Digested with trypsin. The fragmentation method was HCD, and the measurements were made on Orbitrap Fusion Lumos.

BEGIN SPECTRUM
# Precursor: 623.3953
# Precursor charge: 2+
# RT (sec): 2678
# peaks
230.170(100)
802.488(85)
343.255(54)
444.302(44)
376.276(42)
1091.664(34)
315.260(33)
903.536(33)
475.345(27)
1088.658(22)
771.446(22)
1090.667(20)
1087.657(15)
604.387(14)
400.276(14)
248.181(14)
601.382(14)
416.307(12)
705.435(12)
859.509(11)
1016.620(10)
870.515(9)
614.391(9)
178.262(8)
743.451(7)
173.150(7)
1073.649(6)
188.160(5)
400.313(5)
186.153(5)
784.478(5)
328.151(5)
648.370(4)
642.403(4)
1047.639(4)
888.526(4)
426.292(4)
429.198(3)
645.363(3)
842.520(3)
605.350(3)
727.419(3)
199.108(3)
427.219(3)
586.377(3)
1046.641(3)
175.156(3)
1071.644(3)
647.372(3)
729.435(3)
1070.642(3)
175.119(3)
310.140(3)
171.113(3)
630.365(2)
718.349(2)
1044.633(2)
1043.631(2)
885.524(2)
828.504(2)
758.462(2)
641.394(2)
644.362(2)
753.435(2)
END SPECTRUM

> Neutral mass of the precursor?
1244.776 Da, which is the difference m/z − 1.00728 multiplied by 2.

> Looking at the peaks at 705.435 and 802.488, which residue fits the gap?
The step is 97.053; proline (P) has residue mass 97.053 and matches it.

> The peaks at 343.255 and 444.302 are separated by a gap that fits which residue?
The separation is 101.047, consistent with threonine (T) at residue mass 101.048.

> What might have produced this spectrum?
(+229.16)-LTPTEVK(+229.16) (very high)

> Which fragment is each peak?
171.11	internal TP-CO
199.11	internal TP
230.17	cleaved tag
310.14	internal PTE-H2O
315.26	a1+
328.15	internal PTE
343.26	b1+
376.28	y1+
416.31	a2+
426.29	b2-H2O+
427.22	internal PTEV
429.20	internal TPTE
444.30	b2+
475.35	y2+
586.38	y3-H2O+
604.39	y3+
614.39	precursor-H2O++
642.40	b4+
705.44	y4+
743.45	a5+
753.44	b5-H2O+
771.45	b5+
784.48	y5-H2O+
802.49	y5+
842.52	a6+
870.52	b6+
885.52	y6-H2O+
903.54	y6+

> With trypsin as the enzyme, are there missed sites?
Zero missed sites.

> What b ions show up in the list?
b1, b2, b4, b5 and b6.

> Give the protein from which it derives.
tRNA pseudouridine synthase (H671_2g6112, A0A061IHN9), residues 276 to 282; the same sequence is also encoded elsewhere (other genes: 4).